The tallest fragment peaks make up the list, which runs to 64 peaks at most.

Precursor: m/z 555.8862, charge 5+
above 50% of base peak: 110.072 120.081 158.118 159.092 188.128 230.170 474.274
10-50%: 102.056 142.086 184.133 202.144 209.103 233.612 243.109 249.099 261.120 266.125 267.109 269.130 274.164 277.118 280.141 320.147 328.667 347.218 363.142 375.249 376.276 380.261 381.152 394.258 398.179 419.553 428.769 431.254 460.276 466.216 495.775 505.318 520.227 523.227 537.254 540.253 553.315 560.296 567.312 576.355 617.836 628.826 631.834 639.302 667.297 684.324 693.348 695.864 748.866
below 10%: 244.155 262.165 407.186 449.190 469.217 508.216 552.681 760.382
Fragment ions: y1 = 376.276, y2 = 505.318, y3 = 576.355, y5(2+) = 431.254, y6(2+) = 495.775, y7(2+) = 560.296, y8(2+) = 628.826, y8(3+) = 419.553, y9(2+) = 693.348, b3(2+) = 394.258, b4(2+) = 474.274, b5(2+) = 567.312, b6(2+) = 631.834, b7(2+) = 695.864, b8(2+) = 760.382, y2-H2O(2+) = 244.155, y10-NH3(2+) = 748.866, immonium E = 102.056, immonium H = 110.072, immonium W = 159.092, intact tag = 230.170
Candidate peptides:
* (tmt)-AK(tmt)EC(cam)WEQEHEEREAEK(tmt), probability 99%
Modifications: a TMT 6/10/11-plex tag on the N-terminus, a TMT 6/10/11-plex tag on K2, carbamidomethylation on C4 and a TMT 6/10/11-plex tag on K16
Share of listed intensity explained: 45%
Backbone bonds with an ion: 12 of 15
Order not fixed by the main ion series: A1-E3, R12-E13

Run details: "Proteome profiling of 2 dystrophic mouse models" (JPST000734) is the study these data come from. Sample organism: Mus musculus. The peptides come from proteins digested with trypsin. Spectra from Q Exactive, fragmentation method HCD.